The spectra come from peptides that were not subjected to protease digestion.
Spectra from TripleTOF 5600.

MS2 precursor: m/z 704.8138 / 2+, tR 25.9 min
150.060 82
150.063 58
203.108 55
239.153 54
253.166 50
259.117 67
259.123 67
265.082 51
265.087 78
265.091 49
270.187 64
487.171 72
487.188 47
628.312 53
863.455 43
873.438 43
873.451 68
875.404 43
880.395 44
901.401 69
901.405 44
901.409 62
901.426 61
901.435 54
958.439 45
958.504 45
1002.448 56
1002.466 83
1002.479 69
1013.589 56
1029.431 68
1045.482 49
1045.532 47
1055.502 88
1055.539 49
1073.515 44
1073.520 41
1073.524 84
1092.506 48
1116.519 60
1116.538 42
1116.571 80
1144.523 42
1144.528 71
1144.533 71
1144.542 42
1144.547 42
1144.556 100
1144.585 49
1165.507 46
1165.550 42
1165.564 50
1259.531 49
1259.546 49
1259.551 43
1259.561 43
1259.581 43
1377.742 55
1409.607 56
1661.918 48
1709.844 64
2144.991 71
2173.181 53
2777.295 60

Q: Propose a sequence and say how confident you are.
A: NEDLRSWTAADM
Certainty: very strong

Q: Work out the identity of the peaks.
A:
150.06 y(1)
265.09 y(2)
1165.55 y(10)
628.31 b(5)
901.41 b(7)
1002.47 b(8)
1073.52 b(9)
1144.54 b(10)
1259.56 b(11)
1055.50 b(9)-H2O
873.44 a(7)
1116.54 a(10)

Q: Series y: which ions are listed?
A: y1, y2 and y10.